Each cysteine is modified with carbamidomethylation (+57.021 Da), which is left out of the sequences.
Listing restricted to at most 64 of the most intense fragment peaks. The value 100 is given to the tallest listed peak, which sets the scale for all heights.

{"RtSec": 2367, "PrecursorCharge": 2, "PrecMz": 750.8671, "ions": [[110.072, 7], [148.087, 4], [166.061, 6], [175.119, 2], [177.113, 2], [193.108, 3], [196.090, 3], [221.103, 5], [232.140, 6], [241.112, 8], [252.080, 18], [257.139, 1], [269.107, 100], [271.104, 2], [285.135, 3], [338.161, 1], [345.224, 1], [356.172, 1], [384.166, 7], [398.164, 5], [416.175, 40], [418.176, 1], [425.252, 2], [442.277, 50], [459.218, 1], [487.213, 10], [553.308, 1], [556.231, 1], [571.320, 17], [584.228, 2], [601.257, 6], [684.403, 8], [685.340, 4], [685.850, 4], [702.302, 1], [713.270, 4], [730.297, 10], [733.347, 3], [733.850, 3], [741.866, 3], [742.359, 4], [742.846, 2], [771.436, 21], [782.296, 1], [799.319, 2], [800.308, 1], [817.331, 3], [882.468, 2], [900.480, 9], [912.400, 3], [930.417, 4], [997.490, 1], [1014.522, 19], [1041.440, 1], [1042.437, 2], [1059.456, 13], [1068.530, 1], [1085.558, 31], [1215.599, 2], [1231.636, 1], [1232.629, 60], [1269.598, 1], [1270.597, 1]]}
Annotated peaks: 110.07 is Imm-H, 175.12 is y1+, 232.14 is y2+, 241.11 is a2+, 257.14 is internal HF-CO, 269.11 is b2+, 285.14 is internal HF, 345.22 is y3+, 356.17 is internal HFA, 398.16 is b3-H2O+, 416.18 is b3+, 425.25 is y4-NH3+, 442.28 is y4+, 459.22 is a4+, 487.21 is b4+, 553.31 is y5-H2O+, 571.32 is y5+, 584.23 is b5-NH3+, 601.26 is b5+, 684.40 is y6+, 685.34 is y12++, 702.30 is a6+, 713.27 is b6-NH3+, 730.30 is b6+, 741.87 is precursor-H2O++, 742.36 is precursor-NH3++, 771.44 is y7+, 799.32 is b7-H2O+, 800.31 is b7-NH3+, 817.33 is b7+, 882.47 is y8-H2O+, 900.48 is y8+, 912.40 is b8-H2O+, 930.42 is b8+, 997.49 is y9-NH3+, 1014.52 is y9+, 1041.44 is b9-H2O+, 1042.44 is b9-NH3+, 1059.46 is b9+, 1068.53 is y10-NH3+, 1085.56 is y10+, 1215.60 is y11-NH3+, 1232.63 is y11+, 1269.60 is b11+, 1270.60 is b11+ M+1
Proposed peptide: MHFANQ[Deamidated]SIEPLGR
Conf.: high
Elemental formula: C65H101N19O20S; Theoretical neutral mass: 1499.7191 Da; Intensity explained: 87%; Backbone bonds with an ion: 12 of 12; Protein's organism: Homo sapiens; Neutral mass: 1499.720 Da

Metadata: The sample derives from Homo sapiens. Protease for the digest: trypsin. Dissociation method: HCD.